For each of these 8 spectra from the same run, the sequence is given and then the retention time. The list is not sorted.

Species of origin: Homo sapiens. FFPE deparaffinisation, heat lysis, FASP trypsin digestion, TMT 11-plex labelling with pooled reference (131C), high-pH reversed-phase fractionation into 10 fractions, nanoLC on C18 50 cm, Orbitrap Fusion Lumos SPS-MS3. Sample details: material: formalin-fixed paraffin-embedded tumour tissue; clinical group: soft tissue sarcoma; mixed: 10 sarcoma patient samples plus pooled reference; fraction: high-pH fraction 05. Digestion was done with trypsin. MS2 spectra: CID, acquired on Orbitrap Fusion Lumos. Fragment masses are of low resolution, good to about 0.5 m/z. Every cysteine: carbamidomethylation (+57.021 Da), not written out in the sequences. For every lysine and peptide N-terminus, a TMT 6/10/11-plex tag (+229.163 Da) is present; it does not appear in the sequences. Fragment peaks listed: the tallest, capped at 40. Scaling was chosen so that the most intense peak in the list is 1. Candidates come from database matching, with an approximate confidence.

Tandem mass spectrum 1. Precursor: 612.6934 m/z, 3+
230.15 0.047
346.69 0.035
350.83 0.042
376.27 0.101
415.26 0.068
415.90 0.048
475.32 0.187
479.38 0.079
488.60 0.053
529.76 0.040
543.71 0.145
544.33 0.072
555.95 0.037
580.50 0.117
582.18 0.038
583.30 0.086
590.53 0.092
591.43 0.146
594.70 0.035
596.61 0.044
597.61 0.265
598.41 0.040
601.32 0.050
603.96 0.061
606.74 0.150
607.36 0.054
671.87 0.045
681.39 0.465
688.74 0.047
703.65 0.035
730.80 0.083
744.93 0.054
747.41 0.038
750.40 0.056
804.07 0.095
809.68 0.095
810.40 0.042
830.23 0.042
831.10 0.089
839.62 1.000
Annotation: 350.83: b2++; 376.27: y1+; 415.26: b3++; 475.32: y2+; 479.38: b4++; 543.71: b5++; 590.53: y3+; 606.74: precursor-H2O+++; 681.39: b7++; 730.80: b8++; 747.41: y8++; 750.40: y4+
Proposed peptide: LKEQECDVK (prob. 99%)
RT (min): 41.1

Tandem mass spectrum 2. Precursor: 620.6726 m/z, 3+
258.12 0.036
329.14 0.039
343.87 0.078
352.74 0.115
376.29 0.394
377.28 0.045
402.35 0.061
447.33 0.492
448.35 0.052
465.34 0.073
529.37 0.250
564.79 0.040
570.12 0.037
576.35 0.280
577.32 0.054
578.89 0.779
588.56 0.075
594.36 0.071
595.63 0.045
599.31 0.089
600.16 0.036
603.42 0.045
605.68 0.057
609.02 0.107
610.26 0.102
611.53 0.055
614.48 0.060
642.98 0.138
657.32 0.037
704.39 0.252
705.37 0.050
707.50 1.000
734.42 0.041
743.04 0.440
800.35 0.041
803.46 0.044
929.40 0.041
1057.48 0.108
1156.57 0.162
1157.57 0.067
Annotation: 352.74: y4++; 376.29: y1+; 377.28: y1+ isotope; 402.35: y5++; 447.33: y2+; 448.35: y2+ isotope; 465.34: b6++; 529.37: b7++; 576.35: y3+; 577.32: y3+ isotope; 578.89: b8++; 642.98: b9++; 704.39: y4+; 705.37: y4+ isotope; 707.50: b10++; 743.04: b11++; 800.35: b5+; 803.46: y5+; 929.40: b6+; 1057.48: b7+; 1156.57: b8+; 1157.57: b8+ isotope
Proposed peptide: QQGQEEQVQEAK (prob. 99%)
RT (min): 32.9

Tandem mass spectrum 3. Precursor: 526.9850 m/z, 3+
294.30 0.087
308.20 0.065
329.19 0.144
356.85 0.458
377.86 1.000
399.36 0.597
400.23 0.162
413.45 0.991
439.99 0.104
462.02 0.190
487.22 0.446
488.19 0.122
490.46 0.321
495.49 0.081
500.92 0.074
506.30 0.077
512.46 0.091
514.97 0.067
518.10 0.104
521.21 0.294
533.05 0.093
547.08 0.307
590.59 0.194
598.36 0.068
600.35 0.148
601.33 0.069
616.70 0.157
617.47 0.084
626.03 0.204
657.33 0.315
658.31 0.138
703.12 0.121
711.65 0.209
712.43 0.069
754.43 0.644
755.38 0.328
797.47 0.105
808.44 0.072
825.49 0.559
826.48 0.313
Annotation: 308.20: b4++; 329.19: y3+; 356.85: b5++; 377.86: y8++; 400.23: y4+; 413.45: b6++; 462.02: b7++; 487.22: y5+; 488.19: y5+ isotope; 490.46: b8++; 521.21: precursor-H2O+++; 547.08: b9++; 590.59: b10++; 598.36: b4-NH3+; 600.35: y6+; 601.33: y6+ isotope; 626.03: b11++; 657.33: y7+; 658.31: y7+ isotope; 703.12: b13++; 712.43: b5+; 754.43: y8+; 755.38: y8+ isotope; 797.47: a6+; 808.44: b6-NH3+; 825.49: b6+; 826.48: b6+ isotope
Proposed peptide: RASAPLPGLSAPGR (prob. 99%)
RT (min): 45.0

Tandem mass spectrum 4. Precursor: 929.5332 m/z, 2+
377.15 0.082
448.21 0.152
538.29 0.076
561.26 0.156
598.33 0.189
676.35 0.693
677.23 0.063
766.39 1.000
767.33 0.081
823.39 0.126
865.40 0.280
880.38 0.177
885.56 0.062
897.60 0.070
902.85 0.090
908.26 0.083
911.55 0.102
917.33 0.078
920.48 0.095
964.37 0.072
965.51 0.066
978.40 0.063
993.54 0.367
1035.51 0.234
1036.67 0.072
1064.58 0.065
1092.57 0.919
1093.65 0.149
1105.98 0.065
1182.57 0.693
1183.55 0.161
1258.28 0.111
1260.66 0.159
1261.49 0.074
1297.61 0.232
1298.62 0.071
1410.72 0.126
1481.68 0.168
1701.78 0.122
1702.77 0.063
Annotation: 377.15: b1+; 448.21: b2+; 561.26: b3+; 598.33: y6+; 676.35: b4+; 677.23: b4+ isotope; 766.39: y8+; 767.33: y8+ isotope; 823.39: b5+; 865.40: y9+; 880.38: b6+; 920.48: precursor-H2O++; 978.40: y10+; 993.54: b7+; 1035.51: y11+; 1036.67: y11+ isotope; 1064.58: a8+; 1092.57: b8+; 1093.65: b8+ isotope; 1182.57: y12+; 1183.55: y12+ isotope; 1260.66: b10+; 1261.49: b10+ isotope; 1297.61: y13+; 1298.62: y13+ isotope; 1410.72: y14+; 1481.68: y15+
Proposed peptide: FALDFGLVPAPPAGTR (prob. 99%)
RT (min): 104.6

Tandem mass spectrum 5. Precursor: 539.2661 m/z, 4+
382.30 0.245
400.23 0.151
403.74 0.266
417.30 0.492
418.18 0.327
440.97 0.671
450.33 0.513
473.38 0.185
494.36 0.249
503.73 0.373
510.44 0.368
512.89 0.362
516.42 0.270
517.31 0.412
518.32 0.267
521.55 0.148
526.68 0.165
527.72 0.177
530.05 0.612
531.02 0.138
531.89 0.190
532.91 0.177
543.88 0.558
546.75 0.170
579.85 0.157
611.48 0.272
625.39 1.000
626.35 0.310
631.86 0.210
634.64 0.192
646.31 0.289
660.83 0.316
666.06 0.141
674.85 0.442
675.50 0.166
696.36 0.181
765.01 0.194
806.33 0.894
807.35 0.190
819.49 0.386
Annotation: 382.30: b2-H2O+ or b5++; 400.23: b2+; 403.74: y6++; 417.30: b9+++; 418.18: y3+; 450.33: b10+++; 503.73: b11+++; 510.44: y12+++; 517.31: y4+; 543.88: b8++; 625.39: b9++; 631.86: y10++; 646.31: y5+; 660.83: b15+++; 666.06: b10-H2O++; 674.85: b10++; 696.36: y11++; 765.01: y12++; 806.33: y6+; 807.35: y6+ isotope; 819.49: b12++
Proposed peptide: VAPEHEGHYVCEVQDR (prob. 99%)
RT (min): 34.2

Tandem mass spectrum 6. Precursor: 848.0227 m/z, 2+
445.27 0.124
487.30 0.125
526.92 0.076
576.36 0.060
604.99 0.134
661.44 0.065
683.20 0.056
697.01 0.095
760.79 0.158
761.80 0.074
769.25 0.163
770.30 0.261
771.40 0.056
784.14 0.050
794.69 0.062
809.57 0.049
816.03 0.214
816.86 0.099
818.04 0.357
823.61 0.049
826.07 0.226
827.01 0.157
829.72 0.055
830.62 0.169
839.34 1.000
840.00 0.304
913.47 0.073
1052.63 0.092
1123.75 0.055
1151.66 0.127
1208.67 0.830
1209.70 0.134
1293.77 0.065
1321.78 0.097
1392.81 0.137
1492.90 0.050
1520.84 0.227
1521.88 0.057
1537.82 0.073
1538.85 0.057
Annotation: 487.30: y4+ or b2+; 526.92: b9++; 576.36: b10++; 604.99: y13++ or b11++; 661.44: b12++; 697.01: b13++; 839.34: precursor-H2O++; 840.00: precursor-NH3++; 913.47: y10+; 1052.63: b9+; 1123.75: a10+; 1151.66: b10+; 1208.67: y13+; 1209.70: y13+ isotope; 1293.77: a12+; 1321.78: b12+; 1392.81: b13+; 1492.90: a14+; 1520.84: b14+; 1521.88: b14+ isotope
Proposed peptide: TRPVVAAGAVGLAQR (prob. 99%)
RT (min): 44.6

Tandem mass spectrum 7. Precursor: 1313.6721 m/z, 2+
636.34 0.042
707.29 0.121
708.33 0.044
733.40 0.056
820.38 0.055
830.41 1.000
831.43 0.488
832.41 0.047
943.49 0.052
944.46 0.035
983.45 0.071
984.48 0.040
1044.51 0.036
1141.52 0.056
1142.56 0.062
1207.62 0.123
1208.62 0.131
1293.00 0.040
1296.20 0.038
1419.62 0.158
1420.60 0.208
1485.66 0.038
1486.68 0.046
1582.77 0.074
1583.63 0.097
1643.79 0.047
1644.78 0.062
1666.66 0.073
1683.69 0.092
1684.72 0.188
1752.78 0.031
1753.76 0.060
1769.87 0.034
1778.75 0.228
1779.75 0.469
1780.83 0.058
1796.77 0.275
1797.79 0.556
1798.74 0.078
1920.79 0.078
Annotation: 636.34: y3+; 707.29: b5+; 708.33: b5+ isotope; 733.40: y4+; 820.38: b6+; 830.41: y5+; 831.43: y5+ isotope; 943.49: y6+; 944.46: y6+ isotope; 983.45: b7+; 984.48: b7+ isotope; 1044.51: y7+; 1141.52: b9+; 1207.62: y8+; 1419.62: b11+; 1485.66: y10+; 1582.77: b12+; 1643.79: y12+; 1666.66: b13-NH3+; 1683.69: b13+; 1778.75: b14-H2O+; 1779.75: b14-NH3+; 1780.83: b14-NH3+ isotope; 1796.77: b14+
Proposed peptide: AAGYDLYSAYDYTIPPMEK (prob. 99%)
RT (min): 95.9

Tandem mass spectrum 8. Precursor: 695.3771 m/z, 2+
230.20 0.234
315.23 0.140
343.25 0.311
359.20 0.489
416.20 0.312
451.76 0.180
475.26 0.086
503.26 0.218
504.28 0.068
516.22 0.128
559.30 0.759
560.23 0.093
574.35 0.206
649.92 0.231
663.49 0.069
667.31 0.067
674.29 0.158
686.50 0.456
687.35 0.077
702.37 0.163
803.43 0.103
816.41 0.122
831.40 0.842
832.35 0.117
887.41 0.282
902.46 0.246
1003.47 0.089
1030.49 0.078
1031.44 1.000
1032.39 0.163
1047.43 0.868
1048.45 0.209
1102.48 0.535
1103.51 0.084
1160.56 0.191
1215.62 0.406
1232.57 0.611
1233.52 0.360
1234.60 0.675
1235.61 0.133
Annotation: 315.23: a1+; 343.25: b1+; 359.20: y3+; 475.26: a2+; 503.26: b2+; 504.28: b2+ isotope; 559.30: y5+; 560.23: y5+ isotope; 574.35: b3+; 674.29: a4+; 686.50: precursor-H2O++; 702.37: b4+; 803.43: a5+; 816.41: y7+; 831.40: b5+; 832.35: b5+ isotope; 887.41: y8+; 902.46: b6+; 1003.47: a7+; 1030.49: y9-NH3+; 1031.44: b7+; 1032.39: b7+ isotope; 1047.43: y9+; 1048.45: y9+ isotope; 1102.48: b8+; 1103.51: b8+ isotope; 1215.62: b9+
Proposed peptide: LCAQEAEALR (prob. 99%)
RT (min): 50.2